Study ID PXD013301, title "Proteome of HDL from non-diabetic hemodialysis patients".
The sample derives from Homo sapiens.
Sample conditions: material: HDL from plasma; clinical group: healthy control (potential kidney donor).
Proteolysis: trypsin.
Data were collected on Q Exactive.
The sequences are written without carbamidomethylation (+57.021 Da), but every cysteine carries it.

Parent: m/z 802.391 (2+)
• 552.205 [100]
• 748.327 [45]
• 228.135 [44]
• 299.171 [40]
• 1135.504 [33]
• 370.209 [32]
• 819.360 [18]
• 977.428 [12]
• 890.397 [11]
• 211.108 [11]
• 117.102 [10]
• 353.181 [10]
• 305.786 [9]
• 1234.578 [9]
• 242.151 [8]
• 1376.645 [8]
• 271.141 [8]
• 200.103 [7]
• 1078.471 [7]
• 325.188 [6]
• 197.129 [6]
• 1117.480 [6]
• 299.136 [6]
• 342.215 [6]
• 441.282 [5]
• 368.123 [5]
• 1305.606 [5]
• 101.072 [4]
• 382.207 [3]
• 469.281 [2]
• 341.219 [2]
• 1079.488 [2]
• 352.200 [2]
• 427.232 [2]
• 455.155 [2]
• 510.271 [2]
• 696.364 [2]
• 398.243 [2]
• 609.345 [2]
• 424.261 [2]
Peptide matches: {"VQAAVGTSAAPVPSDN(-17.03)H": 0.70}
Neutral mass: 1602.767 Da
Labelled peaks: immonium Q = 101.07, PV internal = 197.13, QA internal = 200.10, b2-NH3 = 211.11, b2 = 228.14, AAV internal = 242.15, QAA internal = 271.14, b3 = 299.17, a4 = 342.22, b4-H2O = 352.20, b4-NH3 = 353.18, y3 = 368.12, b4 = 370.21, a5 = 441.28, y4 = 455.16, b5 = 469.28, y5 = 552.21, b7-H2O = 609.35, b8-H2O = 696.36, y7 = 748.33, y8 = 819.36, y9 = 890.40, y10 = 977.43, y11 = 1078.47, y12-H2O = 1117.48, y12 = 1135.50, y13 = 1234.58, y14 = 1305.61, y15 = 1376.65